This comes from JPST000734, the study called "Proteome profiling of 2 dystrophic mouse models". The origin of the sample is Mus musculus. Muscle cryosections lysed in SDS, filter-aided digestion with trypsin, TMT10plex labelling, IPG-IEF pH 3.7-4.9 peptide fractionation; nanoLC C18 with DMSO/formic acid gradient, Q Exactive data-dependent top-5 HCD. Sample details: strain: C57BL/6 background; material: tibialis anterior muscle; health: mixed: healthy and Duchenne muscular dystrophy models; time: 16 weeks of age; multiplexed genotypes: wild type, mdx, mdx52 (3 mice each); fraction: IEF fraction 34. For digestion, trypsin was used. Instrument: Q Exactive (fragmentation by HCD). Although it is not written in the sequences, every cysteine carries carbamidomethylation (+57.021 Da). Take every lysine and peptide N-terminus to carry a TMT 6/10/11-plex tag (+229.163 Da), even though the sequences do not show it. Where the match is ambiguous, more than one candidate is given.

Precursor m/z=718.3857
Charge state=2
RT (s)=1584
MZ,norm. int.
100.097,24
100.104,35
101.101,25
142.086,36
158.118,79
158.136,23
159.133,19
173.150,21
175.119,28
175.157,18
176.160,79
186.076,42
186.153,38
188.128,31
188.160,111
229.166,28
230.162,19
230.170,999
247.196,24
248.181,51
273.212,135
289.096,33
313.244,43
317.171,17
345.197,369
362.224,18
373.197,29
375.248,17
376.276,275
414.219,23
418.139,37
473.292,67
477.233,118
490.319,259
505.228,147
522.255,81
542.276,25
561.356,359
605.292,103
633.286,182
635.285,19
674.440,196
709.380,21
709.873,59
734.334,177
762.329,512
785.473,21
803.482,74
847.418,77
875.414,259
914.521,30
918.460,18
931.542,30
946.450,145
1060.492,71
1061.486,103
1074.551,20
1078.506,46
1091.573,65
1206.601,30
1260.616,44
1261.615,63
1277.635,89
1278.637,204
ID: DCQEIANK
Chance of being right: 0.99
Molecular formula: C54[13C]8H104N14[15N]2O20S
Theoretical neutral mass: 1434.7543 Da
Precursor mass error: +1.8 ppm
Share of listed intensity explained: 73%
Backbone bonds with an ion: 7 of 7
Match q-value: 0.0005
Species: Mus musculus
Neutral mass: 1434.757 Da
Fragment annotation:
230.170  tag ion
289.096  CQ internal
345.197  b(1)
376.276  y(1)
418.139  CQE internal
473.292  y(2)-NH3
477.233  a(2)
490.319  y(2)
505.228  b(2)
561.356  y(3)
605.292  a(3)
633.286  b(3)
674.440  y(4)
709.380  precursor-H2O^2
709.873  precursor-NH3^2
734.334  a(4)
762.329  b(4)
785.473  y(5)-H2O
803.482  y(5)
847.418  a(5)
875.414  b(5)
914.521  y(6)-NH3
918.460  a(6)
931.542  y(6)
946.450  b(6)
1060.492  b(7)
1074.551  y(7)-NH3
1091.573  y(7)